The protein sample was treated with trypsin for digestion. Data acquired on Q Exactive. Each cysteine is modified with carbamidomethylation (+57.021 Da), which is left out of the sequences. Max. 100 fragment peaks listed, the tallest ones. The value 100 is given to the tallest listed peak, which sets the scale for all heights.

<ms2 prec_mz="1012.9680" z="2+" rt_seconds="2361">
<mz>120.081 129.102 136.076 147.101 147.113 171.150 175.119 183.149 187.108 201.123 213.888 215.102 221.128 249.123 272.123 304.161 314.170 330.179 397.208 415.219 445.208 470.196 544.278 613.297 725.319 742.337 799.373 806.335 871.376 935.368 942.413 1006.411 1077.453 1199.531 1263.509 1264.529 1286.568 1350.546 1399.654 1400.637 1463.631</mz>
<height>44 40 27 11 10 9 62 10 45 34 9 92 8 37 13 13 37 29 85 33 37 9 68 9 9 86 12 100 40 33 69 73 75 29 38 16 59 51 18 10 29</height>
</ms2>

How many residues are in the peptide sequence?
Length: 17 residues.

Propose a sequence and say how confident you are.
1) DVVTFLSWAAEPEM(+15.99)EER [99%]

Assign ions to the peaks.
m/z 175.119: y1
m/z 304.161: y2
m/z 806.335: y6
m/z 935.368: y7
m/z 1006.411: y8
m/z 1077.453: y9
m/z 1263.509: y10
m/z 1350.546: y11
m/z 1463.631: y12
m/z 215.102: b2
m/z 314.170: b3
m/z 415.219: b4
m/z 742.337: y6-CH4SO
m/z 871.376: y7-CH4SO
m/z 942.413: y8-CH4SO
m/z 1199.531: y10-CH4SO
m/z 1286.568: y11-CH4SO
m/z 1399.654: y12-CH4SO
m/z 397.208: b4-H2O
m/z 544.278: b5-H2O
m/z 187.108: a2
m/z 201.123: int(VT)
m/z 221.128: int(TF-CO)
m/z 249.123: int(TF)
m/z 272.123: int(AAE)
m/z 120.081: immonium F

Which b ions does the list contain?
b2, b3 and b4.

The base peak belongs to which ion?
The ion y6 gives the peak at m/z 806.335; it corresponds to the last 6 residues (PEMEER), charge 1+.